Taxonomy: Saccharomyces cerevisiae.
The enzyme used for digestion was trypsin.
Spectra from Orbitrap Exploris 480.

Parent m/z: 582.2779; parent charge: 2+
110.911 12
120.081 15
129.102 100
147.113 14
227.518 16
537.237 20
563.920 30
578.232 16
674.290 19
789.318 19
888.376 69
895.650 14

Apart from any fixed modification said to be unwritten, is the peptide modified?
Yes. Modification(s): carbamidomethylation on C6.

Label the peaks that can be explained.
129.102: y1-H2O
537.237: y4
674.290: y5
789.318: y6
120.081: imm. F
147.113: y1

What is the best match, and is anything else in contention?
FKVDHC(cam)TEK
Conf.: 0.99
Other contenders: -

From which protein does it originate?
Mitochondrial genome maintenance protein MGM101 (MGM101, P32787), residues 235 to 243.

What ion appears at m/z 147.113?
The ion y1 gives the peak at m/z 147.113; it corresponds to the last residue (K), charge 1+.

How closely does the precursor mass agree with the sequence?
Calc. m/z 582.2793, error -2.4 ppm.

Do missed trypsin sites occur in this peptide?
missed=1; after K2.